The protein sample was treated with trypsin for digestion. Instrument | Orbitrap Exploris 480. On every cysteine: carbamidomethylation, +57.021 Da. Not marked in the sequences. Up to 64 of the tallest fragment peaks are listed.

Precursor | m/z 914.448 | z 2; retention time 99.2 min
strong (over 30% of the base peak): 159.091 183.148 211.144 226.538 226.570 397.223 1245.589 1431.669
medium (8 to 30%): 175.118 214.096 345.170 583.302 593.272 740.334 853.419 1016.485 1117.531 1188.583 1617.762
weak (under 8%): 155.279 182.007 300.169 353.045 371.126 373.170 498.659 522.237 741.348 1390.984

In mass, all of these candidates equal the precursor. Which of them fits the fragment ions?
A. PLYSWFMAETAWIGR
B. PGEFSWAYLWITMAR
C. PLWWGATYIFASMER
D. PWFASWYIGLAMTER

Option C.

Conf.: 0.99
Peaks accounted for:
175.118  y1
522.237  y4
593.272  y5
740.334  y6
853.419  y7
1016.485  y8
1117.531  y9
1188.583  y10
1245.589  y11
1431.669  y12
1617.762  y13
211.144  b2
397.223  b3
583.302  b4
183.148  a2
300.169  int. LW
159.091  imm W